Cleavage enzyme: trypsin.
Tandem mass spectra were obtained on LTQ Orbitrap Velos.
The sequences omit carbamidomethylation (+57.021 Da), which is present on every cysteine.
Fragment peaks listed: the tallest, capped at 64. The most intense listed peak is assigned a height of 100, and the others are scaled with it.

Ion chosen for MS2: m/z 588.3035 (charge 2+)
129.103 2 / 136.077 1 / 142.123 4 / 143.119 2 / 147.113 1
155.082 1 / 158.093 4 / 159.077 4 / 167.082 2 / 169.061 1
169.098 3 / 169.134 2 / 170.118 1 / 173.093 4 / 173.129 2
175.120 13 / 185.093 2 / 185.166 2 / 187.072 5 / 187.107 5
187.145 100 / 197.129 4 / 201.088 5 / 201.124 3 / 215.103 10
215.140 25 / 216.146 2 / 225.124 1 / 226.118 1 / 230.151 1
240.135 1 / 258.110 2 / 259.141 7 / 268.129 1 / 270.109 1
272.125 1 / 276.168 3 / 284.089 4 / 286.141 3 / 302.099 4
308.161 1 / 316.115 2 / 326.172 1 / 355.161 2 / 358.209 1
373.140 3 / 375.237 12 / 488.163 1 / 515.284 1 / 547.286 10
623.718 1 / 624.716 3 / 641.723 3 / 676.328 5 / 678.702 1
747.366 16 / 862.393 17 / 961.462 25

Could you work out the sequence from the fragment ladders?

Taking the precursor at m/z 588.3035 with its charge of 2+, we get a neutral mass of 1174.592 Da.

y series | from C-terminus | start H2O + H+ (19.018):
y1 175.120: +156.102 = R
y2 276.168: +101.048 = T
y3 375.237: +99.069 = V
y5 547.286: +172.049 = perhaps D + G (order unknown)
y6 676.328: +129.042 = E
y7 747.366: +71.038 = A
y8 862.393: +115.027 = D
y9 961.462: +99.069 = V
Step from the final y ion to the whole peptide (MH+): 214.14 = perhaps L/I + T (order unknown)

The steps fix <gap 214.14>VDAE<gap 172.049>VTR, where a mass stands for residues that they leave open.

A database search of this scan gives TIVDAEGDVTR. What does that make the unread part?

TI weighs 214.132, for the gap of 214.14.
GD weighs 172.048, for the gap of 172.049.
Whole peptide: calculated 1174.583 Da, measured 1174.592.

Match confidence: 0.99
Peaks accounted for: 158.093 is y(1)-NH3, 159.077 is int DA-CO, 173.093 is int AE-CO, 173.129 is int VT-CO, 175.120 is y(1), 187.072 is int DA, 187.107 is int VD-CO, 187.145 is a(2), 197.129 is b(2)-H2O, 201.088 is int AE, 201.124 is int VT, 215.103 is int VD, 215.140 is b(2), 216.146 is b(2) isotope, 258.110 is int AEG, 259.141 is y(2)-NH3, 272.125 is int GDV, 276.168 is y(2), 284.089 is int EGD-H2O, 286.141 is int VDA, 302.099 is int EGD, 316.115 is int DAE, 358.209 is y(3)-NH3, 373.140 is int DAEG, 375.237 is y(3), 547.286 is y(5), 676.328 is y(6), 747.366 is y(7), 862.393 is y(8), 961.462 is y(9)